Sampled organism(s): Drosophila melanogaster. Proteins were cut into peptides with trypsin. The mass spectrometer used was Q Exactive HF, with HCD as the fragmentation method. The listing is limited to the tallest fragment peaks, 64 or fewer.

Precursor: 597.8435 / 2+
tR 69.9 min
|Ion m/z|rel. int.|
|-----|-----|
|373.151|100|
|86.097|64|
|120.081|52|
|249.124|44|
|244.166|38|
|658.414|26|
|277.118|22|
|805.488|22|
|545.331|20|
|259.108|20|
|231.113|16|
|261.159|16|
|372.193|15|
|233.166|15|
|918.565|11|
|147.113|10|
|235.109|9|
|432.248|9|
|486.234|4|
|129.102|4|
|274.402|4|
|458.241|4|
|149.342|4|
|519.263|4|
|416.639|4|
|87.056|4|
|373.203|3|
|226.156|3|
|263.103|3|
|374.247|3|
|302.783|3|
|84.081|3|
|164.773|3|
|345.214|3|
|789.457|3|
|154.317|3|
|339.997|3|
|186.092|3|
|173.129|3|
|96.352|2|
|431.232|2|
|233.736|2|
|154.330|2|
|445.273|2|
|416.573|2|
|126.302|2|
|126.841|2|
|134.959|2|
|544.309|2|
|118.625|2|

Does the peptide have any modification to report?
None.

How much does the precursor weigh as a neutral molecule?
The neutral mass is 1193.672 Da, from (m/z − 1.00728) × 2.

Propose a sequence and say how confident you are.
EFLFLLSTPK (secure, 99%)

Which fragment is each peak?
147.11 y1, 244.17 y2, 345.21 y3, 432.25 y4, 545.33 y5, 658.41 y6, 805.49 y7, 918.57 y8, 277.12 b2, 129.10 y1-H2O, 226.16 y2-H2O, 259.11 b2-H2O, 372.19 b3-H2O, 519.26 b4-H2O, 249.12 a2, 233.17 internal-FL-CO, 261.16 internal-FL, 374.25 internal-LFL, 84.08 imm. K-NH3, 86.10 imm. L/I, 120.08 imm. F

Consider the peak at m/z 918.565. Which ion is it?
Assignment for m/z 918.565: y8, i.e. the last 8 residues (LFLLSTPK), charge 1+.